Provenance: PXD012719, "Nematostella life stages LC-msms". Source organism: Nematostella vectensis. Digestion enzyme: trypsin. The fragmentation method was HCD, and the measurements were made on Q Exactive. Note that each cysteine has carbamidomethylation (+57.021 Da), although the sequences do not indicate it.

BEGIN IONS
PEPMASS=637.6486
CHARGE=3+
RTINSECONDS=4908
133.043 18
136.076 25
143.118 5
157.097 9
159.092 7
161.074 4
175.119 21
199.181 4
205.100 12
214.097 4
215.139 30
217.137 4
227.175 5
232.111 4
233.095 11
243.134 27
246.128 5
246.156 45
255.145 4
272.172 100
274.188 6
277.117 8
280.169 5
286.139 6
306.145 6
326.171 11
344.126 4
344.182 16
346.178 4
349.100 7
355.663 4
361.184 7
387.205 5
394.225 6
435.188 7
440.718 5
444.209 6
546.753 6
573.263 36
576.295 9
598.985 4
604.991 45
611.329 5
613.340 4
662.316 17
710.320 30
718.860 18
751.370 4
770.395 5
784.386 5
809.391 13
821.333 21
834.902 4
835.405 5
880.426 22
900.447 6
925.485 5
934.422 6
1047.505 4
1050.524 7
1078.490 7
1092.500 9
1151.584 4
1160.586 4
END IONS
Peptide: MYQPIDLLEYGLDNAR
Reliability: low, 50%
Lower-ranked matches: NEYPKDIIEAAM(+15.99)KSER selected as M+1 - very low, 5%
Neutral mass: 1909.924 Da
Explained peaks for the leading candidate:
| m/z | ion |
|---|---|
| 175.119 | y1 |
| 246.156 | y2 |
| 1050.524 | y9 |
| 136.076 | immonium Y |